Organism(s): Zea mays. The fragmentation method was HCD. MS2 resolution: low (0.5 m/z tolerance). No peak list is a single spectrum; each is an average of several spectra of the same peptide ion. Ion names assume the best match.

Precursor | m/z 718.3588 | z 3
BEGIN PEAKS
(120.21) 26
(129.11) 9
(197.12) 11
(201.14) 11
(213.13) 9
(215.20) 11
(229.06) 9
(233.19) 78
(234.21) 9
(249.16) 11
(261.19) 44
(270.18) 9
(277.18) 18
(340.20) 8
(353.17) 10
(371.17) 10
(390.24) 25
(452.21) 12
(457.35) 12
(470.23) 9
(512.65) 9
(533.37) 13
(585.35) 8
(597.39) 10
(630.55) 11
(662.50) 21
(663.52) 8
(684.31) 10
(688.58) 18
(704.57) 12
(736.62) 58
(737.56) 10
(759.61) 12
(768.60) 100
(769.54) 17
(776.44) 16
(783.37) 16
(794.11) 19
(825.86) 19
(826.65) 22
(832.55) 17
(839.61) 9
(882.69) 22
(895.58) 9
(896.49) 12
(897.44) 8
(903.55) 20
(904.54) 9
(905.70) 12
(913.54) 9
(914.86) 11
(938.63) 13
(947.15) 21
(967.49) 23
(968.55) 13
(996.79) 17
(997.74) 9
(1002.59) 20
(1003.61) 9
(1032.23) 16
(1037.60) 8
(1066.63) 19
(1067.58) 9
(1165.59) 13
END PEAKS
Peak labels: 768.60 = y14++ | 233.19 = a2 | 261.19 = b2 | 120.21 = Imm-F | 390.24 = b3 | 967.49 = y8 | 882.69 = y16++ | 947.15 = y17++ | 662.50 = y12++ | 825.86 = y15++ | 1066.63 = y9 | 783.37 = y6 | 968.55 = y8 isotope | 1165.59 = y10 | 896.49 = y7 | 597.39 = y4 | 1067.58 = y9 isotope | 129.11 = y1-H2O | 897.44 = y7 isotope
Top hit: LFEIDPDGTVVALADM(+15.99)M(+15.99)RK
Probability correct: 99%
Alternative assignments: n/a
Modifications: oxidation on M16 and oxidation on M17
Molecular formula: C93H153N23O31S2
Monoisotopic mass: 2152.0544 Da
Order not fixed by the main ion series: L1-F2, P6-D7, G8-T9, A14-D15, M16-K19